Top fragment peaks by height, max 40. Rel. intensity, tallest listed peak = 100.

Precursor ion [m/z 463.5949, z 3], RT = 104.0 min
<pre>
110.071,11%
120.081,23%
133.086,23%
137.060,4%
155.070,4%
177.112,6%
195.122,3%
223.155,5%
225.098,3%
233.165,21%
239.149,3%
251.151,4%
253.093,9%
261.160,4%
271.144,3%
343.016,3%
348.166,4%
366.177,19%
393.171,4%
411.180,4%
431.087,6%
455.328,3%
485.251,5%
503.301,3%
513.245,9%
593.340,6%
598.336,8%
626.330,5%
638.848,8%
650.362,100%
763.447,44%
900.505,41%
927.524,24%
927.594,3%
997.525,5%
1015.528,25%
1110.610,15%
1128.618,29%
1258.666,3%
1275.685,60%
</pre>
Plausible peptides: {"IFLDHIGGTRLF": "high, 99%"}
Mods: none
Error: +1.2 ppm
Bond coverage: 8 of 11
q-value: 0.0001
Protein's organism: Homo sapiens
Observed mass: 1387.763 Da
Order not fixed by the main ion series: G8-R10, L11-F12
Ions assigned:
* 110.071 = immonium H
* 120.081 = immonium F
* 223.155 = int. HI-CO
* 225.098 = int. DH-CO
* 233.165 = a2
* 251.151 = int. HI
* 253.093 = int. DH
* 261.160 = b2
* 366.177 = int. LDH
* 513.245 = int. FLDH
* 593.340 = y5
* 598.336 = a5
* 626.330 = b5
* 650.362 = y6
* 763.447 = y7
* 900.505 = y8
* 997.525 = y9-H2O
* 1015.528 = y9
* 1110.610 = b10
* 1128.618 = y10
* 1258.666 = y11-NH3
* 1275.685 = y11

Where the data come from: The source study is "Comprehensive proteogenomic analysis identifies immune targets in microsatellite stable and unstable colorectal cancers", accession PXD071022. The biological material was derived from Homo sapiens. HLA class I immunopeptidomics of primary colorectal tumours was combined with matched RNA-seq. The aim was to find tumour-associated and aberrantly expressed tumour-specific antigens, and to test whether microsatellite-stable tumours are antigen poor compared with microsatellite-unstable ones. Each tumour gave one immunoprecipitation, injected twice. Sample conditions: material: primary tumor tissue (sigmoid colon); clinical group: colon adenocarcinoma; extract: HLA class I peptides (W6/32 immunoprecipitation). These are peptides measured without any protease digest. Instrument: Orbitrap Ascend.